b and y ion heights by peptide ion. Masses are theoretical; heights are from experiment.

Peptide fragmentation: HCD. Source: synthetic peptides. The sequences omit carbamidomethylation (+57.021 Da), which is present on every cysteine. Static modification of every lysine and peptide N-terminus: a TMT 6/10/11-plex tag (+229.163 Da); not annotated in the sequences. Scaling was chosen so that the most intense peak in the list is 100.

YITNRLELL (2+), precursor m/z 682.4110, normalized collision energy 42
132.102 13 y1
245.186 20 y2
393.234 94 b1
439.258 52 b5^2
495.800 9 b6^2
506.318 100 b2
560.322 52 b7^2
607.365 52 b3
616.864 8 b8^2
643.414 9 y5
721.408 33 b4
757.457 13 y6
858.504 29 y7
971.588 30 y8

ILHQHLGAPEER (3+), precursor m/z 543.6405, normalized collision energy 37
175.119 39 y1
265.632 1 y4^2
297.202 9 b3^2
304.162 29 y2
343.254 21 b1
361.232 24 b4^2
386.203 2 y7^2
429.761 31 b5^2
454.733 10 y8^2
456.338 40 b2
486.303 7 b6^2
514.814 11 b7^2
530.257 18 y4
550.332 10 b8^2
593.397 47 b3
601.294 8 y5
658.315 100 y6
663.380 3 b10^2
721.456 49 b4
727.901 3 b11^2
771.400 62 y7
908.458 21 y8
1036.517 3 y9

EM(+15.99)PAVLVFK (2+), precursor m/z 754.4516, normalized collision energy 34
359.213 100 b1
376.276 65 y1
506.248 45 b2
523.344 79 y2
603.301 2 b3
622.413 47 y3
674.338 11 b4
735.497 55 y4
773.406 18 b5
834.565 18 y5
886.491 12 b6
905.602 6 y6
985.559 8 b7
1002.655 52 y7
1132.627 3 b8

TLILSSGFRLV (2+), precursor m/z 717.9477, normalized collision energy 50
118.086 1 y1
231.170 14 y2
331.218 93 b1
387.271 4 y3
444.302 100 b2
534.340 3 y4
557.386 76 b3
591.361 5 y5
670.470 27 b4
678.393 5 y6
757.502 11 b5
765.425 6 y7
844.534 5 b6
878.509 5 y8
901.556 6 b7
991.594 3 y9
1048.624 2 b8
1104.678 2 y10

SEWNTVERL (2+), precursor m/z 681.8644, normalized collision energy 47
132.102 5 y1
288.203 39 y2
317.202 39 b1
417.246 9 y3
446.245 100 b2
516.314 6 y4
616.317 3 b8^2
632.324 45 b3
731.405 4 y6
746.367 60 b4
847.415 24 b5
917.484 8 y7
946.483 4 b6
1046.526 3 y8

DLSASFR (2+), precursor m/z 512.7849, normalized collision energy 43
175.119 100 y1
322.187 10 y2
345.197 56 b1
409.219 7 y3
458.281 24 b2
480.257 7 y4
545.313 53 b3
567.289 13 y5
616.350 41 b4
680.373 56 y6
703.382 33 b5

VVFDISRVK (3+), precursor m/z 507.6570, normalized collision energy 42
316.226 3 y3^2
329.239 47 b1
359.742 7 y4^2
376.276 53 y1
416.284 100 y5^2
428.307 45 b2
473.798 3 y6^2
475.344 42 y2
523.813 10 b7^2
573.348 1 b8^2
575.375 17 b3
596.866 19 y8^2
690.402 96 b4
718.477 2 y4
803.486 6 b5
831.561 3 y5
890.518 3 b6
946.588 3 y6
1093.657 4 y7
1192.725 5 y8

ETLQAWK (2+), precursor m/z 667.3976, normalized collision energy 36
359.213 69 b1
376.276 100 y1
460.260 53 b2
562.355 61 y2
573.345 49 b3
633.392 67 y3
701.403 90 b4
761.451 41 y4
772.440 76 b5
874.535 34 y5
958.520 33 b6
975.582 51 y6

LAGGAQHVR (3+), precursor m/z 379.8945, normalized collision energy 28
175.119 35 y1
206.127 24 y3^2
274.187 30 y2
305.675 8 y5^2
334.185 5 y6^2
343.254 19 b1
411.246 83 y3
414.291 12 b2
432.748 6 b7^2
471.313 29 b3
528.334 100 b4
539.305 32 y4
599.371 37 b5
610.342 4 y5
727.430 21 b6
795.422 5 y8

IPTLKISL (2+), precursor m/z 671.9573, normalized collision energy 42
219.134 1 y2
343.254 100 b1
500.834 1 y7^2
506.352 15 b5^2
541.355 8 b3
562.894 4 b6^2
606.410 5 b7^2
654.439 8 b4
689.476 22 y4
802.560 12 y5
903.608 7 y6
1000.660 77 y7

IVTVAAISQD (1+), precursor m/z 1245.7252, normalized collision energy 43
262.103 2 y2
343.254 71 b1
349.135 2 y3
442.323 63 b2
543.370 93 b3
642.439 62 b4
713.476 100 b5
784.513 71 b6
897.597 10 b7
984.629 3 b8